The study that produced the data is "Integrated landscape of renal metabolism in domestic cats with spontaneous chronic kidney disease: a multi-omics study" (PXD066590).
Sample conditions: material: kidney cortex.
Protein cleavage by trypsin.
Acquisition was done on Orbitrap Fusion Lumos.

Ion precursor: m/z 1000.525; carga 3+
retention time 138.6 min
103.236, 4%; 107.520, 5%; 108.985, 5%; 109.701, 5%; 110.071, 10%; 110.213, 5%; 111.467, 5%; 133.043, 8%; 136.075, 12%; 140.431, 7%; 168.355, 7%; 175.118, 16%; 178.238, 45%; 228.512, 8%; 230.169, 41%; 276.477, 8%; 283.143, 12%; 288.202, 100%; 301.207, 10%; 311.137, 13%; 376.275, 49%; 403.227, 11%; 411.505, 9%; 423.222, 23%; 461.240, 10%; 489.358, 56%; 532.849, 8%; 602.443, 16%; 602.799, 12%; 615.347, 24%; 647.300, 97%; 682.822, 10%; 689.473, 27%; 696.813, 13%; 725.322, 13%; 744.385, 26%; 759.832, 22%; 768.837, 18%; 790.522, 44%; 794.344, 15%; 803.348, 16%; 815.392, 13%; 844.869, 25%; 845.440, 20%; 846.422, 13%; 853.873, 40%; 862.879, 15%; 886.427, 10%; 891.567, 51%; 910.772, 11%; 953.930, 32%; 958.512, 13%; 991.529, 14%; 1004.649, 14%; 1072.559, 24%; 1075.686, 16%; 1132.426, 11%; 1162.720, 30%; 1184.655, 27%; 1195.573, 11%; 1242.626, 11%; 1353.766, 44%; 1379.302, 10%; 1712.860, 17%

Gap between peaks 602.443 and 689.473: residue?
The spacing comes out at 87.030. That corresponds to serine (S), residue mass 87.032.

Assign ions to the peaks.
376.28 = y(1) | 489.36 = y(2) | 602.44 = y(3) | 689.47 = y(4) | 790.52 = y(5) | 891.57 = y(6) | 1004.65 = y(7) | 1075.69 = y(8) | 1162.72 = y(9) | 615.35 = b(3) | 744.39 = b(4) | 845.44 = b(5) | 423.22 = b(5)(2+) | 958.51 = b(6) | 1072.56 = b(7) | 696.81 = b(9)(2+) | 725.32 = b(10)(2+) | 768.84 = b(11)(2+) | 862.88 = b(13)(2+) | 759.83 = b(11)-H2O(2+) | 803.35 = b(12)-H2O(2+) | 853.87 = b(13)-H2O(2+) | 953.93 = b(15)-H2O(2+) | 110.07 = H immonium | 133.04 = C(cam) immonium | 230.17 = cleaved tag

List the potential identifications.
[TMT6plex]-TFHETLNC[Carbamidomethyl]C[Carbamidomethyl]GSSTLSALTTSILK[TMT6plex] (99%)

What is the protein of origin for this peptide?
Tetraspanin (CD81, A0ABI7W5T5), residues 220 to 242.

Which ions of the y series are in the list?
y1, y2, y3, y4, y5, y6, y7, y8 and y9.